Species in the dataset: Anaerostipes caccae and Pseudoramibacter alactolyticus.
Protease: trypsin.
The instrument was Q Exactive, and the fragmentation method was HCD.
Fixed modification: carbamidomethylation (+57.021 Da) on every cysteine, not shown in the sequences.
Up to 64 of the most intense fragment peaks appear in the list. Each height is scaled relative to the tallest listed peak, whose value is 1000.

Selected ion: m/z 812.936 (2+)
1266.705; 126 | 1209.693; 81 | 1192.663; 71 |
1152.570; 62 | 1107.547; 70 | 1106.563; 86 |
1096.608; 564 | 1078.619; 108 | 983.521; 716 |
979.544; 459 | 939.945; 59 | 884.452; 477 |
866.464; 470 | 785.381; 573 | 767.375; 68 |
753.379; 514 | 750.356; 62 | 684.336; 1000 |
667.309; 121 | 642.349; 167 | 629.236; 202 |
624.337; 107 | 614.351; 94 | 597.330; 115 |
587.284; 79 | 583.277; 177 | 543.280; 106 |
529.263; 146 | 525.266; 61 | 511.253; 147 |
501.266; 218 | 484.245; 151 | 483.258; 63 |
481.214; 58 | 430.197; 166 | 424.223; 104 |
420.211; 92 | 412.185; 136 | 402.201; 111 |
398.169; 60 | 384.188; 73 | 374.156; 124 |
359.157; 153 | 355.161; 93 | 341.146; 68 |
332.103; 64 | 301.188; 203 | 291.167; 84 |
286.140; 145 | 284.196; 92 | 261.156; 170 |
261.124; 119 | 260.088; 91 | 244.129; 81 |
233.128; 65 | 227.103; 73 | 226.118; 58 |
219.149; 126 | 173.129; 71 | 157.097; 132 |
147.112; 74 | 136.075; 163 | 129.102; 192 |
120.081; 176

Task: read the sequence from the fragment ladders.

Precursor at m/z 812.936 and 2+, hence neutral mass 1623.857 Da.

The y ladder begins at 19.018 (water plus a proton) and is read from the C-terminus:
y1 147.112: +128.094 = K
y2 261.156: +114.044 = N
y3 424.223: +163.067 = Y
y4 587.284: +163.061 = Y
y5 684.336: +97.052 = P
y6 785.381: +101.045 = T
y7 884.452: +99.071 = V
y8 983.521: +99.069 = V
y9 1096.608: +113.087 = L/I
y10 1209.693: +113.085 = L/I
y11 1266.705: +57.012 = G
Subtracting the last y ion from MH+: 358.16 = a gap of unknown composition

b ions in order from the N-terminus, measured from a proton (1.007):
b? 157.097: +156.090 = possibly R, or G + V
b? 244.129: +87.032 = S
b? 359.157: +115.028 = D
b? 529.263: +170.106 = possibly A + V, or G + L/I
b? 642.349: +113.086 = L/I

That gives [156.090]SDGLLVVTPYYNK; these steps do not settle the rest. Leu and Ile weigh the same, so both are written L.

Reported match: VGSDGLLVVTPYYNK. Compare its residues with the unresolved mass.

156.090 = VG (calculated 156.090)
The whole peptide comes to 1623.851 Da, against 1623.857 measured.

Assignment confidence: very strong, 99%
Fragment annotation:
129.10,a2
136.08,Imm-Y
147.11,y1
157.10,b2
226.12,b3-H2O
233.13,int. PY-CO
244.13,b3
260.09,int. GSD
261.12,int. PY
261.16,y2
284.20,int. GLL
286.14,int. DGL
341.15,b4-H2O
359.16,b4
398.17,b5-H2O
424.22,y3
483.26,y8-H2O²⁺
501.27,a6
511.25,b6-H2O
529.26,b6
587.28,y4
614.35,a7
624.34,b7-H2O
642.35,b7
667.31,y5-NH3
684.34,y5
767.38,y6-H2O
785.38,y6
884.45,y7
983.52,y8
1096.61,y9
1192.66,y10-NH3
1209.69,y10
1266.71,y11